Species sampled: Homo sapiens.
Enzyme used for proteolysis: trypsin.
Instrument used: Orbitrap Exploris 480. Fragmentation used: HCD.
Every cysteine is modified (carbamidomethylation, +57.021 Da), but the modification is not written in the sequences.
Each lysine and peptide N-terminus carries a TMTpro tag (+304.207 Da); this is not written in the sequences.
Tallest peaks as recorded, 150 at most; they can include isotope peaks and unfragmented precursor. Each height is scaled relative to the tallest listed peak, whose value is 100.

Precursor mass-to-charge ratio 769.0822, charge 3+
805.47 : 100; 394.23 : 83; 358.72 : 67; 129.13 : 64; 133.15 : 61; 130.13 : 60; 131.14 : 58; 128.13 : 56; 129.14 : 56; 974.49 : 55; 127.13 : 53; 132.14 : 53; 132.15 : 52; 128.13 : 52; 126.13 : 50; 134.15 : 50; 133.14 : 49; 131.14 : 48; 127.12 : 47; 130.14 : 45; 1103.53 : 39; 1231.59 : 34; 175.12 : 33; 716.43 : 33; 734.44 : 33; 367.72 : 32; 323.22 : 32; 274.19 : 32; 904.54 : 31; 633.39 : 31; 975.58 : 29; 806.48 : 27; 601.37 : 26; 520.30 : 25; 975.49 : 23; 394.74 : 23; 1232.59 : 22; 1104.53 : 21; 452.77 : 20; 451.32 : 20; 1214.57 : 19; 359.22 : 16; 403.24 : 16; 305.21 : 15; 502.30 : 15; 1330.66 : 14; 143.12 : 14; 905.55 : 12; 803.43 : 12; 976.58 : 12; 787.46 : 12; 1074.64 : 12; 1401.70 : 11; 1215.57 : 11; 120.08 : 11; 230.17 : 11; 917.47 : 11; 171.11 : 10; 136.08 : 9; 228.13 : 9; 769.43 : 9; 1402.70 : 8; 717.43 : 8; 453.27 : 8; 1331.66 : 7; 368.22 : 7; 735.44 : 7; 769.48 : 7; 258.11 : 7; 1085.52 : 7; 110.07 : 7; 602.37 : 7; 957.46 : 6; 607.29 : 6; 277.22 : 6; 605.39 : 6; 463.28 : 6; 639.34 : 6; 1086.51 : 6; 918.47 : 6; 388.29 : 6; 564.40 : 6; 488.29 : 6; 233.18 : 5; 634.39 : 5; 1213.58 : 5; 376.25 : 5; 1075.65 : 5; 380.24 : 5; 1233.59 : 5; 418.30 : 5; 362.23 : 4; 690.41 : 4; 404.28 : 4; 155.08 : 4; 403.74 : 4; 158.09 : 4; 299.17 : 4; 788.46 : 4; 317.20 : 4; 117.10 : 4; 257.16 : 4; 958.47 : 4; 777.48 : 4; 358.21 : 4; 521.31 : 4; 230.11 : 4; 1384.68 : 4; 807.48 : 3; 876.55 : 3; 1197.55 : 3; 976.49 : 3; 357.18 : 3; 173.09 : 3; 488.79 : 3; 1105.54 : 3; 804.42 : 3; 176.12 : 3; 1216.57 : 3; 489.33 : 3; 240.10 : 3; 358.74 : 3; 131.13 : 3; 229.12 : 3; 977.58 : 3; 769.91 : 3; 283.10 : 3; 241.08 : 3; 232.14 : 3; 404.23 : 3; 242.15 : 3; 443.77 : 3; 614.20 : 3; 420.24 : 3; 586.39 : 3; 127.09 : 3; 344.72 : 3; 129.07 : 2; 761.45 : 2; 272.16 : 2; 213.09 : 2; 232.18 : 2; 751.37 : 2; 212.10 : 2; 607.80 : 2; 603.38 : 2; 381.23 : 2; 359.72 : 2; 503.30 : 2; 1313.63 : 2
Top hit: GTGLTAVAVQEGNSDVVEVR
Probability: 99%
Modifications: only the fixed ones | Molecular formula: C91[13C]7H166N26[15N]2O35 | Precursor error: +0.1 ppm | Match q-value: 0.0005 | From protein: Sushi domain-containing protein 2 (SUSD2, Q9UGT4) | Residues: 500-519 | Organism: Homo sapiens | Measured neutral mass: 2304.225 Da | Order taken from the database: S14-D15, V17-E18
Peak assignments: 126.13 reporter, 127.12 reporter, 127.13 reporter, 128.13 reporter, 128.13 reporter, 129.13 reporter, 129.14 reporter, 130.13 reporter, 130.14 reporter, 131.13 reporter, 131.14 reporter, 131.14 reporter, 132.14 reporter, 132.15 reporter, 133.14 reporter, 133.15 reporter, 134.15 reporter, 143.12 int. GL-CO, 155.08 int. TA-H2O, 158.09 y1-NH3, 171.11 int. GL, 173.09 int. TA, 175.12 y1, 176.12 y1 isotope, 228.13 int. VQ, 229.12 int. VE, 230.11 int. QE-CO, 240.10 int. QE-H2O, 242.15 int. AVA, 257.16 y2-NH3, 258.11 int. QE, 272.16 int. TGL, 274.19 y2, 299.17 int. AVQ, 305.21 whole tag, 357.18 int. VQE, 362.23 b1, 463.28 b2, 502.30 y4, 503.30 y4 isotope, 520.30 b3, 521.31 b3 isotope, 601.37 y5, 602.37 y5 isotope, 603.38 y5 2nd isotope, 605.39 a4, 607.29 y11-H2O²⁺, 607.80 y11-H2O²⁺ isotope, 633.39 b4, 634.39 b4 isotope, 716.43 b5-H2O, 717.43 b5-H2O isotope, 734.44 b5, 735.44 b5 isotope, 777.48 a6, 787.46 b6-H2O, 788.46 b6-H2O isotope, 803.43 y7, 804.42 y7 isotope, 805.47 b6, 806.48 b6 isotope, 807.48 b6 2nd isotope, 876.55 a7, 904.54 b7, 905.55 b7 isotope, 917.47 y8, 918.47 y8 isotope, 957.46 y9-NH3, 958.47 y9-NH3 isotope, 974.49 y9, 975.49 y9 isotope, 975.58 b8, 976.49 y9 2nd isotope, 976.58 b8 isotope, 977.58 b8 2nd isotope, 1074.64 b9, 1075.65 b9 isotope, 1085.52 y10-H2O, 1086.51 y10-H2O isotope, 1103.53 y10, 1104.53 y10 isotope, 1105.54 y10 2nd isotope, 1213.58 y11-H2O, 1214.57 y11-NH3, 1215.57 y11-NH3 isotope, 1216.57 y11-NH3 2nd isotope, 1231.59 y11, 1232.59 y11 isotope, 1233.59 y11 2nd isotope, 1313.63 y12-NH3, 1330.66 y12, 1331.66 y12 isotope, 1384.68 y13-NH3, 1401.70 y13, 1402.70 y13 isotope